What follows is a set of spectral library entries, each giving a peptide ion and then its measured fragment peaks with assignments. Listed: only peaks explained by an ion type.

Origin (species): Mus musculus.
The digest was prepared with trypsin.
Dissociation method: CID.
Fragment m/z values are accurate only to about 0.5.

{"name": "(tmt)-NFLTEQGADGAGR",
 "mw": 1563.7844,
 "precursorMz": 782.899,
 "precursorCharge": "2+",
 "peakList": [[1205.60, 100, "b9"], [360.16, 62, "y4"], [774.07, 62, "precursor-18^2"], [834.24, 21, "b5"], [604.20, 21, "b3"], [730.90, 20, "y8"], [962.26, 18, "b6"], [961.12, 17, "y10"], [491.17, 15, "b2"], [1074.20, 13, "y11"], [705.20, 12, "b4"], [1221.19, 9, "y12"], [1222.11, 9, "y12 13C"], [603.07, 8, "y7"], [1090.32, 8, "b8"], [714.06, 7, "y8-17"], [344.07, 7, "b1"], [463.21, 6, "a2"], [860.15, 6, "y9"], [713.01, 5, "y8-18"], [1019.27, 5, "b7"], [361.05, 5, "y4 13C"], [1390.43, 4, "b12"], [475.05, 4, "y5"], [1188.33, 4, "b9-17"], [1187.30, 3, "b9-18"], [816.23, 3, "b5-18"], [316.21, 3, "a1"], [605.14, 3, "b3 13C"], [835.30, 3, "b5 13C"], [1333.33, 2, "b11"]]}
Estimated confidence: very high, 99%

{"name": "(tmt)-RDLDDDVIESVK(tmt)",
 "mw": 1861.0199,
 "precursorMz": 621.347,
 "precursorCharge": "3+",
 "peakList": [[480.28, 100, "b6^2"], [650.90, 84, "b9^2"], [586.32, 67, "a3 or b8^2"], [422.82, 63, "b5^2"], [615.41, 51, "precursor-18^3"], [562.31, 50, "y3"], [529.89, 43, "b7^2"], [376.27, 42, "y1"], [691.26, 41, "y4"], [694.41, 38, "b10^2"], [903.41, 25, "y6"], [475.35, 24, "y2"], [734.93, 24, "b11-18^2"], [1018.63, 23, "y7"], [365.20, 23, "b4^2"], [743.99, 17, "b11^2"], [685.19, 14, "b10-18^2"], [804.38, 13, "y5"], [377.24, 9, "y1 13C"], [1133.63, 7, "y8"], [904.33, 5, "y6 13C"], [251.20, 5, "b2^2"], [614.18, 5, "b3"], [692.29, 5, "y4 13C"], [1171.48, 4, "b8"]]}
Estimated confidence: very high, 99%

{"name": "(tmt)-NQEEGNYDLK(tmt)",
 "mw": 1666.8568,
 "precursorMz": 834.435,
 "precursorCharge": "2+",
 "peakList": [[1179.59, 100, "b8"], [489.29, 79, "y2"], [825.78, 69, "precursor-18^2"], [938.42, 20, "y6"], [730.28, 18, "b4"], [601.28, 15, "b3"], [1067.56, 15, "y7"], [1292.74, 13, "b9"], [376.30, 12, "y1"], [1196.71, 7, "y8"], [604.37, 7, "y3"], [1064.46, 7, "b7"], [901.27, 6, "b6"], [490.29, 6, "y2 13C"], [767.36, 5, "y4"], [1162.38, 5, "b8-17"], [344.26, 4, "b1"], [1324.72, 4, "y9"], [573.25, 4, "a3"], [1049.58, 3, "y7-18"], [1307.58, 3, "y9-17"], [787.28, 3, "b5"], [731.45, 3, "b4 13C"], [881.40, 2, "y5"], [702.22, 2, "a4"], [939.35, 2, "y6 13C"], [902.35, 2, "b6 13C"], [1163.31, 1, "b8-17 13C"]]}
Estimated confidence: very high, 99%